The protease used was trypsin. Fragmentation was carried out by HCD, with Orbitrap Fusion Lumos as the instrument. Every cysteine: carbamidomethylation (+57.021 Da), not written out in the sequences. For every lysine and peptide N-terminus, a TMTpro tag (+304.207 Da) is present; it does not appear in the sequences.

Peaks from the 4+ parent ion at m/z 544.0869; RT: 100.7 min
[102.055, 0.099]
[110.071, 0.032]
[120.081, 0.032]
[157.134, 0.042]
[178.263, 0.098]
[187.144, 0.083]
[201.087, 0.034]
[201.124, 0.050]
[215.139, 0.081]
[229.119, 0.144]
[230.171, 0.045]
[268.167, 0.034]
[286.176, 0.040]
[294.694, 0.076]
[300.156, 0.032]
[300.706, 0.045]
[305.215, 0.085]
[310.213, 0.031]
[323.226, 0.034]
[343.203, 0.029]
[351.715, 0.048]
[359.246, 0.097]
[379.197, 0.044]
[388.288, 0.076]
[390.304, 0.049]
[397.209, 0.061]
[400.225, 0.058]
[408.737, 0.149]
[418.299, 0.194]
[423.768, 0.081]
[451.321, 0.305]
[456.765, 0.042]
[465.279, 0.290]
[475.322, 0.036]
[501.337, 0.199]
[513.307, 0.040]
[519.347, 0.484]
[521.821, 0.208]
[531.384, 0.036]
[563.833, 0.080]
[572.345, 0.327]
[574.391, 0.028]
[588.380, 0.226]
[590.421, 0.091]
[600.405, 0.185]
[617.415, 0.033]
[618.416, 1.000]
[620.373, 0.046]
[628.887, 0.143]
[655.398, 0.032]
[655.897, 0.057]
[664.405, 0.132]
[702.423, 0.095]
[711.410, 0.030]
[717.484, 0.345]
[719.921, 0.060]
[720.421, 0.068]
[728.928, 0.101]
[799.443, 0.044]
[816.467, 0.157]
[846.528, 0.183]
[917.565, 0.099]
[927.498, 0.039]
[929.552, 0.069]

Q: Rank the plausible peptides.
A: ITVVEALTLLNNHK, 99%

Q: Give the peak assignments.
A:
102.055: E immonium
110.071: H immonium
187.144: int. LT-CO
201.087: int. EA
201.124: int. TV
215.139: int. LT
229.119: int. VE
268.167: int. ALT-H2O
286.176: int. ALT
294.694: y2^2+
300.156: int. VEA
305.215: whole tag
343.203: y3-NH3^2+
351.715: y3^2+
390.304: a1
400.225: y4-NH3^2+
408.737: y4^2+
418.299: b1
451.321: y1
456.765: y5-NH3^2+
465.279: y5^2+
501.337: b2-H2O
513.307: y6-NH3^2+
519.347: b2
521.821: y6^2+
563.833: y7-NH3^2+
572.345: y7^2+
588.380: y2
590.421: a3
600.405: b3-H2O
618.416: b3
620.373: y8-NH3^2+
628.887: y8^2+
655.398: y9-H2O^2+
655.897: y9-NH3^2+
664.405: y9^2+
702.423: y3
717.484: b4
719.921: y10-H2O^2+
720.421: y10-NH3^2+
728.928: y10^2+
799.443: y4-NH3
816.467: y4
846.528: b5
917.565: b6
929.552: y5

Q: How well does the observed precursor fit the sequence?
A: The calculated value is m/z 544.0855, and the resulting error is +2.6 ppm.

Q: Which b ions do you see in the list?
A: b1, b2, b3, b4, b5 and b6.

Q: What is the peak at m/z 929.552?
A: m/z 929.552 is assigned as y5, that is, the last 5 residues (LNNHK), charge 1+.

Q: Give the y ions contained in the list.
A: y1, y2, y3, y4, y5, y6, y7, y8, y9 and y10.